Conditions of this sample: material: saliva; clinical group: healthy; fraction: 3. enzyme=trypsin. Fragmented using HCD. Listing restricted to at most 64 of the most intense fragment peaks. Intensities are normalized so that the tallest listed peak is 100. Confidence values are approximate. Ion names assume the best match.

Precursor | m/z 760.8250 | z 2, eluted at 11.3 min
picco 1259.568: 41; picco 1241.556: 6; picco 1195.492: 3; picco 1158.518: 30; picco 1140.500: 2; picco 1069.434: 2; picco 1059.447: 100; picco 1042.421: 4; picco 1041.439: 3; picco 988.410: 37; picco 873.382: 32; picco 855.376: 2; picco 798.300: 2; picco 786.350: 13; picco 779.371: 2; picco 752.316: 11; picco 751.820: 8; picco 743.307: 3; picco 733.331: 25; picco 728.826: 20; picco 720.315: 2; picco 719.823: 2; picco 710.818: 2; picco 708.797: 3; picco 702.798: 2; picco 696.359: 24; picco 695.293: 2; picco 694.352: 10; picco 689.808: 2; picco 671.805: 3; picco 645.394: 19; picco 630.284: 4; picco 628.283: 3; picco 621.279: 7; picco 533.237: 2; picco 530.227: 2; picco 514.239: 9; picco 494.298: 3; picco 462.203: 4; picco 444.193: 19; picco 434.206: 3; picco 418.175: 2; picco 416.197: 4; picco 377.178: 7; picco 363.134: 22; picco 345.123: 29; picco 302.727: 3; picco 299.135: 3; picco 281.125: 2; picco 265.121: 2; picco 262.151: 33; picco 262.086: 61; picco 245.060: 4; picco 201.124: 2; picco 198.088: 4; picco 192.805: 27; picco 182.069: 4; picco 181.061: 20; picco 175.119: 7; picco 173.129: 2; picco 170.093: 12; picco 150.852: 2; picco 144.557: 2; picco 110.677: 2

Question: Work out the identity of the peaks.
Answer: 175.119 [y1], 262.151 [y2], 377.178 [y3], 514.239 [y4], 628.283 [y5], 786.350 [y7], 873.382 [y8], 988.410 [y9], 1059.447 [y10], 530.227 [y10^2], 1158.518 [y11], 1259.568 [y12], 630.284 [y12^2], 262.086 [b2], 363.134 [b3], 462.203 [b4], 533.237 [b5], 855.376 [y8-H2O], 1041.439 [y10-H2O], 1042.421 [y10-NH3], 1140.500 [y11-H2O], 1241.556 [y12-H2O], 621.279 [y12-H2O^2], 695.293 [y13-NH3^2], 198.088 [b2-CH4SO], 245.060 [b2-NH3], 299.135 [b3-CH4SO], 345.123 [b3-H2O], 444.193 [b4-H2O], 1195.492 [b12-CH4SO], 434.206 [a4], 728.826 [p-CH4SO^2], 751.820 [p-H2O^2], 752.316 [p-NH3^2], 173.129 [int TV-CO], 201.124 [int TV]

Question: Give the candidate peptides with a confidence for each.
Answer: {"NM(ox)TVADSGTNHDSR": 0.99}

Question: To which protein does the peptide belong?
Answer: Periplakin (PPL, O60437), residues 1598 to 1611.